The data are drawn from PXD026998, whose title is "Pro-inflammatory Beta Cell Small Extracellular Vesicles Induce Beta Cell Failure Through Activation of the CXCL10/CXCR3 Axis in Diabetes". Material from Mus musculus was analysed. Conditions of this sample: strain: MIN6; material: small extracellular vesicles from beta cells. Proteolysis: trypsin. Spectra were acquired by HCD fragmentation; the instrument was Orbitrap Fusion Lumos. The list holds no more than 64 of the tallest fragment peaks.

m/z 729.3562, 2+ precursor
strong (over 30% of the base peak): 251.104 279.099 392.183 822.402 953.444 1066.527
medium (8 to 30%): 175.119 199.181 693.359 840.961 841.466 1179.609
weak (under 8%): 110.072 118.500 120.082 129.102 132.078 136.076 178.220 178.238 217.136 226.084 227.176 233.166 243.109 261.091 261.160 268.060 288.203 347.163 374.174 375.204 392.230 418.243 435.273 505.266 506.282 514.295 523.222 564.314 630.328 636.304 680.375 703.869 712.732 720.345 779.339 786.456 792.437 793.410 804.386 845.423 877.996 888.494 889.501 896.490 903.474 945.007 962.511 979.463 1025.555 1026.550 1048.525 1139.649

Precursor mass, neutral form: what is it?
It comes to 1456.698 Da, via (m/z − 1.00728) × 2.

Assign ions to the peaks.
175.119 y1 +R; 288.203 y2 +I; 435.273 y3 +F; 564.314 y4 +E; 693.359 y5 +E; 822.402 y6 +E; 953.444 y7 +M; 1066.527 y8 +L; 1179.609 y9 +L; 279.099 b2 +DY; 392.183 b3 +L; 505.266 b4 +L; 636.304 b5 +M; 418.243 y3-17; 804.386 y6-18; 1048.525 y8-18; 261.091 b2-18; 374.174 b3-18; 251.104 a2; 720.345 precursor-18^2; 199.181 int. LL-28; 227.176 int. LL; 233.166 int. FI-28; 261.160 int. FI; 120.082 imm. F; 136.076 imm. Y

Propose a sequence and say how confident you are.
DYLLMEEEFIR - high, 99%